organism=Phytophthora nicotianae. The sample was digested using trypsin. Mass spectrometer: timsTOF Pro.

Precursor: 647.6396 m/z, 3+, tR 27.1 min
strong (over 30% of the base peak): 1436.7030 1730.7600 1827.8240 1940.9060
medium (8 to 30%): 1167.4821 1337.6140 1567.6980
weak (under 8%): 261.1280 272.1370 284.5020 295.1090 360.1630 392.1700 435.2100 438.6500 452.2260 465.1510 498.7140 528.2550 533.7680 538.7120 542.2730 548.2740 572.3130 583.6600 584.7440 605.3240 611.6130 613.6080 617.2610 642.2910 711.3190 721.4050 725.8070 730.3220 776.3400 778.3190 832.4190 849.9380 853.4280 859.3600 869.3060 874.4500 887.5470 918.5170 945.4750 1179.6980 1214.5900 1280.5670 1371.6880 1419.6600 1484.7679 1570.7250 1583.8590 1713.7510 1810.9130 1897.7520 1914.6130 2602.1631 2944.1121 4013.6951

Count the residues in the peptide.
Its length is 16 residues.

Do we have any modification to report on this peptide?
Modifications to report: none.

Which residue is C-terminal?
Arginine, symbol R.

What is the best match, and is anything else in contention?
LPYMVGIGNHEYDYNR
Conf.: confident, 99%

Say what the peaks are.
y2-NH3 272.14
internal YM 295.11
y3 452.23
y7^2 498.71
y5 730.32
y6 859.36
y9 1167.48
y10 1280.57
y13 1567.70
y14 1730.76
y15 1827.82
precursor 1940.91

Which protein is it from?
Purple acid phosphatase (L915_07998, W2GX87), residues 354 to 369; it is shared, with other genes numbering 2.